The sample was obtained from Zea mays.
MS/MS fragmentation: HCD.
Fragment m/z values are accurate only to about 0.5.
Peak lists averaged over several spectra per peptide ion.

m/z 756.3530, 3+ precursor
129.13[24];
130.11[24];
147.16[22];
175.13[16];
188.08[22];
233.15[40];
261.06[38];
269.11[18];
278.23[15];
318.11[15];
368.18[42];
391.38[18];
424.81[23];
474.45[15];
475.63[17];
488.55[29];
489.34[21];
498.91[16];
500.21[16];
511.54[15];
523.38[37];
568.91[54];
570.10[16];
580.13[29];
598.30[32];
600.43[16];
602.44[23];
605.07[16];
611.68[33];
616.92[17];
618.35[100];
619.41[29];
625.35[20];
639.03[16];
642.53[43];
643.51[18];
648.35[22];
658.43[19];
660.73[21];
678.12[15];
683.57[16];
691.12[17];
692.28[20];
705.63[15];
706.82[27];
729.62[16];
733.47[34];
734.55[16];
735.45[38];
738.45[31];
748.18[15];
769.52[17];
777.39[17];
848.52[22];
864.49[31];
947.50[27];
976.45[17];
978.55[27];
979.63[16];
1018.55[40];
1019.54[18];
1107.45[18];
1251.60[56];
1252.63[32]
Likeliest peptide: HMQSNHIQC[+57.0215]IASGGQPPNYK
Probability: 0.99
Mods: carbamidomethylation on C9
Formula: C95H147N31O30S2
Calculated mass: 2266.0372 Da
Explained intensity: 35%
Order not fixed by the main ion series: H1-M2, Q3-N5, S12-Q15, P16-Y19
Fragment ions: y1 147.16 | y5 618.35 | y9 947.50 | y9^2+ 474.45 | y10 1018.55 | b2 269.11 | b5 598.30 | b6 735.45 | b6^2+ 368.18 | b7 848.52 | b7^2+ 424.81 | b8 976.45 | b9^2+ 568.91 | b10^2+ 625.35 | y1-H2O 129.13 | y5-H2O 600.43 | y5 iso1 619.41 | y10 iso1 1019.54